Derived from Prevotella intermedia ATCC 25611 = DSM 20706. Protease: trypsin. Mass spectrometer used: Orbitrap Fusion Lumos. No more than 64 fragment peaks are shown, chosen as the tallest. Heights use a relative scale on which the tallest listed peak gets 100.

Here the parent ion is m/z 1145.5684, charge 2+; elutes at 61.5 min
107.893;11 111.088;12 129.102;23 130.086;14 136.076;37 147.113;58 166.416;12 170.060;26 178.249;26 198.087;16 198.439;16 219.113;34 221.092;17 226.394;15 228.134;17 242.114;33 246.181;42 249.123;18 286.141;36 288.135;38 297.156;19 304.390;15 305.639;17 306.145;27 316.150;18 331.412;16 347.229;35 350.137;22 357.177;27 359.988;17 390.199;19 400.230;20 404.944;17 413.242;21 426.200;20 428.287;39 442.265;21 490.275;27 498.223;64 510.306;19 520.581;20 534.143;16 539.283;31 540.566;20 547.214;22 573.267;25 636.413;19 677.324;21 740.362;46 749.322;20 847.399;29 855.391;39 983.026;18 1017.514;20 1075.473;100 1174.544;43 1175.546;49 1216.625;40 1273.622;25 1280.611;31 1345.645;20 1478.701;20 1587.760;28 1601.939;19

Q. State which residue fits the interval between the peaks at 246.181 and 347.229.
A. The step is 101.048; threonine (T) has residue mass 101.048 and matches it.

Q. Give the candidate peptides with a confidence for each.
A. AFSIDGILEAVVGYDNKC[Trioxidation]TVK (90%)

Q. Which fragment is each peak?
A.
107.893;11 [unknown] 111.088;12 [unknown] 129.102;23 [y1-H2O] 130.086;14 [y1-NH3] 136.076;37 [Y immonium] 147.113;58 [y1] 166.416;12 [unknown] 170.060;26 [unknown] 178.249;26 [unknown] 198.087;16 [unknown] 198.439;16 [unknown] 219.113;34 [b2] 221.092;17 [unknown] 226.394;15 [unknown] 228.134;17 [unknown] 242.114;33 [unknown] 246.181;42 [y2] 249.123;18 [unknown] 286.141;36 [internal IDG] 288.135;38 [b3-H2O] 297.156;19 [unknown] 304.390;15 [unknown] 305.639;17 [unknown] 306.145;27 [b3] 316.150;18 [internal SID] 331.412;16 [unknown] 347.229;35 [y3] 350.137;22 [unknown] 357.177;27 [unknown] 359.988;17 [unknown] 390.199;19 [unknown] 400.230;20 [unknown] 404.944;17 [unknown] 413.242;21 [internal GILE] 426.200;20 [unknown] 428.287;39 [unknown] 442.265;21 [unknown] 490.275;27 [unknown] 498.223;64 [y4] 510.306;19 [unknown] 520.581;20 [unknown] 534.143;16 [unknown] 539.283;31 [unknown] 540.566;20 [unknown] 547.214;22 [unknown] 573.267;25 [b6-H2O] 636.413;19 [unknown] 677.324;21 [unknown] 740.362;46 [y6] 749.322;20 [unknown] 847.399;29 [unknown] 855.391;39 [y7] 983.026;18 [unknown] 1017.514;20 [unknown] 1075.473;100 [y9] 1174.544;43 [y10] 1175.546;49 [y10 isotope] 1216.625;40 [unknown] 1273.622;25 [y11] 1280.611;31 [unknown] 1345.645;20 [unknown] 1478.701;20 [unknown] 1587.760;28 [unknown] 1601.939;19 [unknown]

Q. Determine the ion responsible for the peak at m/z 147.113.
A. The m/z 147.113 peak is y1, meaning the last residue (K), charge 1+.

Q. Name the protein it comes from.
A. Uncharacterized protein (CTM46_00600, A0A2D3LHS1), residues 718 to 738; it is shared, with other genes numbering 13.

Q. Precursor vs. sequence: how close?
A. A theoretical m/z of 1145.5672 puts the error at +1.0 ppm.